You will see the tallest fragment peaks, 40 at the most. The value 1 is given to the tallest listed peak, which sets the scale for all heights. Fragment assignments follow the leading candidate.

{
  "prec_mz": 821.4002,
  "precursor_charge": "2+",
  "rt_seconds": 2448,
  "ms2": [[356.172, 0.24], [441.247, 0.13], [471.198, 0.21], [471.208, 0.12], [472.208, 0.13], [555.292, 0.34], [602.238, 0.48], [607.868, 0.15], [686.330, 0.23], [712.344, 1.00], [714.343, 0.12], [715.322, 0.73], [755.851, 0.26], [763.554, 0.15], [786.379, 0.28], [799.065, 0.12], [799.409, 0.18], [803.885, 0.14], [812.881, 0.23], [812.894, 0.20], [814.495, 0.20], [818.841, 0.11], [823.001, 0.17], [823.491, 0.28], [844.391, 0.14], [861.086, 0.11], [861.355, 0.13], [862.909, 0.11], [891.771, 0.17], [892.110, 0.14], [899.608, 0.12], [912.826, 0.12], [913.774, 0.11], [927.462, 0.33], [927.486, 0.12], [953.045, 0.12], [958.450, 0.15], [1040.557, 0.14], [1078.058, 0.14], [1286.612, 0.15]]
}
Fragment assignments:
441.247,y4
555.292,y5 +N
686.330,y6 +M
799.409,y7 +L
927.462,y8 +Q
1040.557,y9 +I
1286.612,y11 +DM
712.344,y12^2+ +H
356.172,b3 +AFH
471.198,b4 +D
602.238,b5 +M
715.322,b6 +I
755.851,b13^2+
812.881,prec-17^2+
Candidate sequences:
#1 AFHDMIQLMNTAHL [almost certain, 99%]
Modifications: none
Mass error: +3.4 ppm
Source protein: Peroxisomal carnitine O-octanoyltransferase (Crot, Q9DC50)
Position in protein: 599-612
Organism: Mus musculus
Measured neutral mass: 1640.786 Da
Order taken from the database: A1-F2, T11-H13

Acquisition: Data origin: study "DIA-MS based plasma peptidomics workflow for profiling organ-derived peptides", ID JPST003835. Sample: Mus musculus. The sample: material: liver; extract: endogenous peptide extract. Protease: none. Instrument: timsTOF HT.